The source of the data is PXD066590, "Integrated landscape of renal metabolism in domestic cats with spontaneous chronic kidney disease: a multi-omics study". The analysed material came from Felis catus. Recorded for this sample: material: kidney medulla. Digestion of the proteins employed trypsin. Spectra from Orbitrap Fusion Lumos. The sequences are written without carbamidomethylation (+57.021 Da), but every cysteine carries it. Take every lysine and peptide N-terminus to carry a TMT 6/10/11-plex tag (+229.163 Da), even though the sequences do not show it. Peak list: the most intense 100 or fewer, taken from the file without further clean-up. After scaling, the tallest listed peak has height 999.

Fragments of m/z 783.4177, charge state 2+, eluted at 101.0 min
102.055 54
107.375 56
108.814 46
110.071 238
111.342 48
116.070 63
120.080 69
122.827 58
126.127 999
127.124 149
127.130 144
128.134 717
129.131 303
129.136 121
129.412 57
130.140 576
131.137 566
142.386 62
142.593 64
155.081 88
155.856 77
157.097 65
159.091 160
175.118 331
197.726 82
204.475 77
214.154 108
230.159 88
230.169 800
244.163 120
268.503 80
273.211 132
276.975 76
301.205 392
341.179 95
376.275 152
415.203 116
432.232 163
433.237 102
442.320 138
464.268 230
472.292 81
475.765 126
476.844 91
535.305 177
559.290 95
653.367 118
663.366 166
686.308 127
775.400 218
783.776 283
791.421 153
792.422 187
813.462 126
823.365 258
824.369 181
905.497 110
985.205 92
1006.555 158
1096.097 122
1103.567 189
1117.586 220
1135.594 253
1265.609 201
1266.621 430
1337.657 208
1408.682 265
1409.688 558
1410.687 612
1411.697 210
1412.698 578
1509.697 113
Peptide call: AYAQQLTEWAR
Posterior probability: 0.99
Runners-up: none
Mods: only the fixed ones | Formula: C68[13C]4H109N18[15N]O20 | Precursor error: +0.5 ppm | Matched intensity: 47% | Cleavages seen: 7 of 10 | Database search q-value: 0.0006 | Protein match: Protein kinase C and casein kinase substrate in neurons 2 (PACSIN2, A0ABI7Y6R8) | Protein's organism: Felis catus | Observed mass: 1564.821 Da | Residues the ladder does not order: L6-E8, W9-A10
Ions assigned:
| m/z | ion |
|---|---|
| 102.06 | imm E |
| 126.13 | tag reporter |
| 127.12 | tag reporter |
| 127.13 | tag reporter |
| 128.13 | tag reporter |
| 129.13 | tag reporter |
| 129.14 | tag reporter |
| 130.14 | tag reporter |
| 131.14 | tag reporter |
| 159.09 | imm W |
| 175.12 | y1 |
| 230.17 | intact tag |
| 273.21 | a1 |
| 301.21 | b1 |
| 415.20 | y3-NH3 |
| 432.23 | y3 |
| 433.24 | y3 13C |
| 464.27 | b2 |
| 535.31 | b3 |
| 663.37 | b4 |
| 775.40 | y6 |
| 791.42 | b5 |
| 1265.61 | y10 |